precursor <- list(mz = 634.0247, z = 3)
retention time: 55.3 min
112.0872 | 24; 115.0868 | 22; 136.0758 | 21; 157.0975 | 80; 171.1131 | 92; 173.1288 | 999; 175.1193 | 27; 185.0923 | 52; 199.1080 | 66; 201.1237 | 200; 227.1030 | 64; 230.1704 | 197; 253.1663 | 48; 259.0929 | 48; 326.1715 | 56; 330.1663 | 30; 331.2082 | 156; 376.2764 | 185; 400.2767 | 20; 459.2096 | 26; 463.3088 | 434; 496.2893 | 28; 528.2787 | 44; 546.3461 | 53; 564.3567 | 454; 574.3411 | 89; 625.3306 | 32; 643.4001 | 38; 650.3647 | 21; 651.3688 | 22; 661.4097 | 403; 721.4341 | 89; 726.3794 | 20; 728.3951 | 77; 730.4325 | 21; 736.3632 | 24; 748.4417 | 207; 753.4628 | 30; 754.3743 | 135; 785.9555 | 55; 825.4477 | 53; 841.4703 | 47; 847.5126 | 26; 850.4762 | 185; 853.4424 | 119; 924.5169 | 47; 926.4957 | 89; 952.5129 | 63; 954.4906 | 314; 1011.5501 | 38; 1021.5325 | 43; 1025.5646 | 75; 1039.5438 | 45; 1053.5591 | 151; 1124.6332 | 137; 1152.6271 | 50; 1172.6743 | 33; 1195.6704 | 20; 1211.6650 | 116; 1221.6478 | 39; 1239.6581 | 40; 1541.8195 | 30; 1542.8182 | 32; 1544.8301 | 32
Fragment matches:
  173.13 a2
  564.36 y3
  463.31 y2
  661.41 y4
  954.49 b8
  748.44 y5
  201.12 b2
  230.17 cleaved tag
  850.48 y13++
  376.28 y1
  331.21 y4++
  1053.56 b9
  1124.63 a10
  1211.67 a11
  171.11 int. PT-CO
  926.50 a8
  721.43 y11++
  157.10 int. SP-CO
  728.40 b6
  1025.56 a9
  199.11 int. PT
  227.10 int. PE
  326.17 int. PEV
  785.96 y12++
  546.35 y3-H2O
  825.45 b7
  185.09 int. SP
  1152.63 b10
  259.09 int. EE
  841.47 y13-H2O++
  528.28 int. EELR
  1239.66 b11
  1221.65 b11-H2O
  643.40 y4-H2O
  1172.67 y9
  330.17 b3
  496.29 int. ELRP
  459.21 b4
  847.51 y6
  112.09 R-NH3 immonium
  730.43 y5-H2O
Sequences that fit:
1. TVEELRPEVVSPTSK[TMT6plex] (99%)
Matched intensity: 85%
Cleavages seen: 12 of 14
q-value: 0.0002
From protein: Small ribosomal subunit protein RACK1 (Rack1, O18640)
Position in protein: 267-281
Taxon: Drosophila melanogaster
Stretches of unproven order: T1-V2, L5-R6

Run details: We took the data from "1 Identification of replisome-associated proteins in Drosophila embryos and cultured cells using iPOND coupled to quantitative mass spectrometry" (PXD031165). This one is from Drosophila melanogaster. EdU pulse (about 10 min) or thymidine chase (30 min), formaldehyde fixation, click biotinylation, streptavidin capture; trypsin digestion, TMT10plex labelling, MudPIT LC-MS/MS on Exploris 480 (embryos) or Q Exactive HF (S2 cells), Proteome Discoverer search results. Experimental condition: extract: iPOND streptavidin pull-down of EdU-labelled nascent chromatin; multiplexed conditions: EdU pulse and thymidine chase replicates. The protease here was trypsin. The data were collected using HCD fragmentation.